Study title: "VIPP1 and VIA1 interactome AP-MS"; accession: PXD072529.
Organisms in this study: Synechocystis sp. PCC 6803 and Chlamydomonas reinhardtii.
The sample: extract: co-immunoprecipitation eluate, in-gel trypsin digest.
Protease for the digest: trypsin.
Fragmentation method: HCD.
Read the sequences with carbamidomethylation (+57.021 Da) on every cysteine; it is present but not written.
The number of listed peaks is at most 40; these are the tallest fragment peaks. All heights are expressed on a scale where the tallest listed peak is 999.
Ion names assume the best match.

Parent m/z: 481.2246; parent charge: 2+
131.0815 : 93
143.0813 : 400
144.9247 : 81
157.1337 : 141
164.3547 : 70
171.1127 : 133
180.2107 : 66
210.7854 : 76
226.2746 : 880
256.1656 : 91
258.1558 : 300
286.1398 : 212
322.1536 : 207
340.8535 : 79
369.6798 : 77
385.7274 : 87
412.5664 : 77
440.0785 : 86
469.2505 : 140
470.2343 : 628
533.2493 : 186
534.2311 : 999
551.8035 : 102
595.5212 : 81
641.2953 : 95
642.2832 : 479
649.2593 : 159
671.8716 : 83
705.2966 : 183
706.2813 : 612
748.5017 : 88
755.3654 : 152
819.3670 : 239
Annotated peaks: 143.0813 (b2) | 256.1656 (b3) | 258.1558 (y2-CH4SO) | 286.1398 (LGD internal) | 322.1536 (y2) | 470.2343 (y4-CH4SO) | 534.2311 (y4) | 642.2832 (y6-CH4SO) | 649.2593 (y5) | 706.2813 (y6) | 755.3654 (y7-CH4SO) | 819.3670 (y7)
Best hit: AALGDPN[+0.9840]M[+15.9949]R (secure, 99%)
Share of listed intensity explained: 61%
Bonds covered: 5 of 8
Protein: glutamate--tRNA ligase (CHLRE_11g467547v5, A8JF35)
Position in protein: 699-707
Organism: Chlamydomonas reinhardtii
Residues the ladder does not order: P6-N7, M8-R9